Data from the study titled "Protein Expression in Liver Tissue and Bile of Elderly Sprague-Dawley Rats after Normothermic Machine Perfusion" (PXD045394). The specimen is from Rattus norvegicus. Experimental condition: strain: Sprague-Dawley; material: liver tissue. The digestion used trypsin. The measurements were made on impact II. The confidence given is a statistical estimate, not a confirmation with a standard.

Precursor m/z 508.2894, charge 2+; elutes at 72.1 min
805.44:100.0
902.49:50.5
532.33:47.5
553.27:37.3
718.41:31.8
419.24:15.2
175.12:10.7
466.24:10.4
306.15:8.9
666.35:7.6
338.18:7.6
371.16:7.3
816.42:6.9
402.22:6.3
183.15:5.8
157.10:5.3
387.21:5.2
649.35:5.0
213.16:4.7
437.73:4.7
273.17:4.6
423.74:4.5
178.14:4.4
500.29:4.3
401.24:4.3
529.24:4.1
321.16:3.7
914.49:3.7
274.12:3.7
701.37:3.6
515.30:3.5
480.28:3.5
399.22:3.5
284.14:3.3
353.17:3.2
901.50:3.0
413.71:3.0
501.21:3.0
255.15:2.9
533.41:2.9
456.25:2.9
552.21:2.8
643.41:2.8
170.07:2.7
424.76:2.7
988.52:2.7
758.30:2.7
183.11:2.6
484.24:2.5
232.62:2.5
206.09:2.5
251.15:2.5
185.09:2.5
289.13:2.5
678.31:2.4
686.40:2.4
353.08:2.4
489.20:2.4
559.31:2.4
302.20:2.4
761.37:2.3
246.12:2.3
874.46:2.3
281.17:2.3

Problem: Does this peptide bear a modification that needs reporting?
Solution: No reportable modification.

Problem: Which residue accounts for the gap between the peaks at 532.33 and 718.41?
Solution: Taking the difference yields 186.08, in agreement with tryptophan (W), residue mass 186.08.

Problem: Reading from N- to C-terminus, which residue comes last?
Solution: R, that is, arginine.

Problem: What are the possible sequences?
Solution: LPSWILMR (near certain)

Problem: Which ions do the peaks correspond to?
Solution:
805.44  y6
902.49  y7
532.33  y4
718.41  y5
419.24  y3
175.12  y1
466.24  b4-H2O
306.15  y2
402.22  y3-NH3
183.15  a2
157.10  int(PS-CO)
274.12  int(SW)
701.37  y5-NH3
515.30  y4-NH3
185.09  int(PS)
289.13  y2-NH3
246.12  int(SW-CO)